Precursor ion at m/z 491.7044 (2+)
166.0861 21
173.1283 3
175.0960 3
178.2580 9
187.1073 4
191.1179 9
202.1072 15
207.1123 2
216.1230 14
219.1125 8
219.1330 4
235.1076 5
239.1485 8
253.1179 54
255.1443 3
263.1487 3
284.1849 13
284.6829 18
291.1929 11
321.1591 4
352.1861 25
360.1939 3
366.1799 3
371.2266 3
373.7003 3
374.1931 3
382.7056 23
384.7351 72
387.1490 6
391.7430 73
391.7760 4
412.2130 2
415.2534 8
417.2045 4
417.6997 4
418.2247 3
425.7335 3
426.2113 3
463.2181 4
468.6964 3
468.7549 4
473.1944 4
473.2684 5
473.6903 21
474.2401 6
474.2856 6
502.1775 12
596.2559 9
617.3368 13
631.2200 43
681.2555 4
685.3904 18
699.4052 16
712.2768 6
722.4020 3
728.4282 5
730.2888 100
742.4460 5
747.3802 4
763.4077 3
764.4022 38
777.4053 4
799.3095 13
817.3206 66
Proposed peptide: AADEDEVSF 99%
Molecular formula: C41H59N9O19; Calculated monoisotopic mass: 981.3927 Da; Cleavages seen: 5 of 8; Protein: LIM and SH3 domain protein 1 (LASP1, Q14847); Species: Homo sapiens; Measured neutral mass: 981.394 Da; Stretches of unproven order: A1-E4
Fragment annotation:
- 166.0861: y1
- 253.1179: y2
- 352.1861: y3
- 596.2559: y5
- 387.1490: b4
- 502.1775: b5
- 631.2200: b6
- 730.2888: b7
- 817.3206: b8
- 235.1076: y2-H2O
- 463.2181: y4-H2O
- 712.2768: b7-H2O
- 799.3095: b8-H2O
- 187.1073: int(VS)

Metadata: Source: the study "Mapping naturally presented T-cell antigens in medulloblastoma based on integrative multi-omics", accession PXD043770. Source organism: Homo sapiens. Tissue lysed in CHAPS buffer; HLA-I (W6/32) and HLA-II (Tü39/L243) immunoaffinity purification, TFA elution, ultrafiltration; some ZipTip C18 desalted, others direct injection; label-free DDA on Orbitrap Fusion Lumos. Conditions of this sample: material: brain tumor tissue; clinical group: medulloblastoma; extract: HLA class I immunoprecipitation (W6/32). Digestion protocol: none (no protease). The peptide ions were fragmented by CID; the mass spectrometer was Orbitrap Fusion Lumos.